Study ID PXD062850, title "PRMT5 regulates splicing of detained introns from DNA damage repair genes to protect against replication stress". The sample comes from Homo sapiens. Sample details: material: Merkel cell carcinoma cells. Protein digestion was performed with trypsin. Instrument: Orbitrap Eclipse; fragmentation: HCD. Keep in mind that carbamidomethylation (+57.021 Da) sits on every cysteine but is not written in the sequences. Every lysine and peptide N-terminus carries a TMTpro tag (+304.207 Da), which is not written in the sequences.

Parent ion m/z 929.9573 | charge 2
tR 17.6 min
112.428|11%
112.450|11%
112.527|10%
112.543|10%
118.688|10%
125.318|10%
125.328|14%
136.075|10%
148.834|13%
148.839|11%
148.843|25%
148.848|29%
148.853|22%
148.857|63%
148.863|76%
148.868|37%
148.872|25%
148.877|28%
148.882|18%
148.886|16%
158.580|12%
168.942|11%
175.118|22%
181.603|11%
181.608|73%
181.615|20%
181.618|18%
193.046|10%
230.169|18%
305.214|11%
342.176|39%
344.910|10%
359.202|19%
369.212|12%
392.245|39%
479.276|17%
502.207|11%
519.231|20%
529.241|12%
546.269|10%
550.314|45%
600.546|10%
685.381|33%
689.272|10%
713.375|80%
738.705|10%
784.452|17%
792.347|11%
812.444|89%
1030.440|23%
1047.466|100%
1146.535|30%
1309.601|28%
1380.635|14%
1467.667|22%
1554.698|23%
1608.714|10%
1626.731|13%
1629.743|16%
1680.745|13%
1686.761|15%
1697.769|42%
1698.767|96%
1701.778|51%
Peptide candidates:
#1 SSAYVPSALCCPSR - 0.99
Elemental formula: C72[13C]7H128N20[15N]2O25S2 | Calculated monoisotopic mass: 1857.9038 Da | Mass error: -2.0 ppm | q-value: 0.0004 | Species: Homo sapiens | Neutral mass: 1857.900 Da
Ions assigned: y1 (175.118) | y3 (359.202) | y4 (519.231) | y6 (792.347) | y9 (1047.466) | y10 (1146.535) | y11 (1309.601) | y12 (1380.635) | y13 (1467.667) | b1 (392.245) | b2 (479.276) | b3 (550.314) | b4 (713.375) | b5 (812.444) | y3-NH3 (342.176) | y4-NH3 (502.207) | y9-NH3 (1030.440) | a4 (685.381) | a5 (784.452) | int PSAL (369.212) | int PSALC (529.241) | int PSALCC (689.272) | immonium Y (136.075) | cleaved tag (305.214)